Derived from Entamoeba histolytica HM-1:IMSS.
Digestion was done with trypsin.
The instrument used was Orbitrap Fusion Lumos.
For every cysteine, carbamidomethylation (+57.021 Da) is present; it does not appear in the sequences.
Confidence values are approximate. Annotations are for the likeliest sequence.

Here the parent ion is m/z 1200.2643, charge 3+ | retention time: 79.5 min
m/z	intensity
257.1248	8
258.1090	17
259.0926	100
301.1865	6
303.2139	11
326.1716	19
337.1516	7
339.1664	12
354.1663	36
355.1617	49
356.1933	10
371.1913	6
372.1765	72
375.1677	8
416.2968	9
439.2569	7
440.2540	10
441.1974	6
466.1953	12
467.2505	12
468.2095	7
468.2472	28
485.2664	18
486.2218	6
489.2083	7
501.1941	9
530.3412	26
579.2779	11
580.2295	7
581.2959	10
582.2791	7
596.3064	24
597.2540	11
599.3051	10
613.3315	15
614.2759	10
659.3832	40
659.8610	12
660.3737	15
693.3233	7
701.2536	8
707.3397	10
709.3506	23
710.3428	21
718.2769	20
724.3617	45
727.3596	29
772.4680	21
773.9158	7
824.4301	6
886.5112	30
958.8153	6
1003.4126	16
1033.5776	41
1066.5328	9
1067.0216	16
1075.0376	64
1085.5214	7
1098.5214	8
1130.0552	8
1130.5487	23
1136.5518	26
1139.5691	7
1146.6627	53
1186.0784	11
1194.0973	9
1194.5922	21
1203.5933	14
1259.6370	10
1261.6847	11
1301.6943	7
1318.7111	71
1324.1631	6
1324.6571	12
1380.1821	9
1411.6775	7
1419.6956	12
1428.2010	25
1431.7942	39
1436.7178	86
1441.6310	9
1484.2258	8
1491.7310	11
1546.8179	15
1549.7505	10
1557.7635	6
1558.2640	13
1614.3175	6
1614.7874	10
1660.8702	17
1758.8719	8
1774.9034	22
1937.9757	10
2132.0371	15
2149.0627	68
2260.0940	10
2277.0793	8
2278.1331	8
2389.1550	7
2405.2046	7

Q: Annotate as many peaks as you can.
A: 303.2139: y2 +KR, 416.2968: y3 +L, 530.3412: y4 +N, 659.3832: y5 +E, 772.4680: y6 +I, 886.5112: y7 +N, 1033.5776: y8 +F, 1146.6627: y9 +I, 1261.6847: y10 +D, 1318.7111: y11 +G, 659.8610: y11²⁺, 1431.7942: y12 +I, 1546.8179: y13 +D, 773.9158: y13²⁺, 1660.8702: y14 +N, 1774.9034: y15 +N, 1937.9757: y16 +Y, 2149.0627: y18 +PN, 1075.0376: y18²⁺, 2405.2046: y20 +QQ, 1259.6370: y21²⁺ +I, 1324.1631: y22²⁺ +E, 1436.7178: y24²⁺ +PQ, 1557.7635: y26²⁺ +NQ, 1614.3175: y27²⁺ +L, 259.0926: b2 +EE, 372.1765: b3 +I, 485.2664: b4 +L, 599.3051: b5 +N, 727.3596: b6 +Q, 1194.5922: b10, 1301.6943: y11-NH3, 2132.0371: y18-NH3, 1066.5328: y18-NH3²⁺, 2260.0940: y19-NH3, 1130.0552: y19-H2O²⁺, 1130.5487: y19-NH3²⁺, 1194.0973: y20-H2O²⁺, 1428.2010: y24-NH3²⁺, 1491.7310: y25-H2O²⁺, 354.1663: b3-H2O, 467.2505: b4-H2O, 581.2959: b5-H2O, 582.2791: b5-NH3, 709.3506: b6-H2O, 710.3428: b6-NH3, 257.1248: QQ internal, 258.1090: QE internal, 337.1516: PQE-H2O internal, 355.1617: PQE internal, 356.1933: LNQ internal, 371.1913: QEI internal, 375.1677: PNY internal, 468.2472: PQEI internal, 489.2083: PNYN internal, 596.3064: PQEIQ internal, 718.2769: PNYNND internal, 724.3617: PQEIQQ internal, 1324.6571: y22²⁺ 13C, 1558.2640: y26²⁺ 13C

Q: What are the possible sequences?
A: EEILNQPQEIQQPNYNNDIGDIFNIENLKR
Estimated probability: 0.99

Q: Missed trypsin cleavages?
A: 1, located after K29.

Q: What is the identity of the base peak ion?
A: m/z 259.0926 corresponds to b2, i.e. the first 2 residues (EE), charge 1+.

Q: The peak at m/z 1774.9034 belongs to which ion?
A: m/z: 1774.9034 | Ion: y15 | Description: the last 15 residues (NNDIGDIFNIENLKR), charge 1+